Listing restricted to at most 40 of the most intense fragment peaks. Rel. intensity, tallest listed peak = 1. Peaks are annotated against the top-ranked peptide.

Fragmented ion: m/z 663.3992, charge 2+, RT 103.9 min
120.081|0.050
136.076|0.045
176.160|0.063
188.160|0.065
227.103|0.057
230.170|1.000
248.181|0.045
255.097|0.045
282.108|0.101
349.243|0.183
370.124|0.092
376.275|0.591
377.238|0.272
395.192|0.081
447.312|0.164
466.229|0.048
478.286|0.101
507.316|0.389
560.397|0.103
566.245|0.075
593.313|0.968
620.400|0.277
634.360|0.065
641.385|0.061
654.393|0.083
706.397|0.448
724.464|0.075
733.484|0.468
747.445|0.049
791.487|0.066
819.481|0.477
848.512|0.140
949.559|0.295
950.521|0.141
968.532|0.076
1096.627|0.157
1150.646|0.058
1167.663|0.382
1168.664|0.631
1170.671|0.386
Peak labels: tag ion = 230.17, b3 = 593.31, y1 = 376.28, b5 = 819.48, y4 = 733.48, b4 = 706.40, y2 = 507.32, y6 = 949.56, y3 = 620.40, b1 = 377.24, a1 = 349.24, b6 = 950.52, y5 = 848.51, b2 = 478.29, prec-H2O++ = 654.39, a5 = 791.49, F immonium = 120.08
Candidates:
#1 [TMT6plex]-FTDLLMK[TMT6plex], probability 99%
Mods: a TMT 6/10/11-plex tag on the N-terminus and a TMT 6/10/11-plex tag on K7 | Molecular formula: C56[13C]8H106N10[15N]2O15S | Monoisotopic mass: 1324.7830 Da | Precursor mass error: +0.6 ppm | Matched intensity: 67% | Backbone bonds with an ion: 6 of 6 | From protein: Protein mini spindles (msps, Q9VEZ3) | Protein's organism: Drosophila melanogaster | Measured neutral mass: 1324.784 Da

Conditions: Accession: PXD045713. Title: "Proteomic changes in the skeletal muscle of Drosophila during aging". The sample was taken from Drosophila melanogaster. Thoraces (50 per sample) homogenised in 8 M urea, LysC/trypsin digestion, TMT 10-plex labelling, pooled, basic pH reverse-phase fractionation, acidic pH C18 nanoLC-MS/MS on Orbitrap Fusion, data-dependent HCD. Conditions of this sample: run type: fraction series; strain: w1118; material: thorax (skeletal muscle), male; mixed conditions: age 1 week and 8 weeks; fraction: 12. Enzyme: trypsin. Instrument and fragmentation method: Orbitrap Fusion, HCD.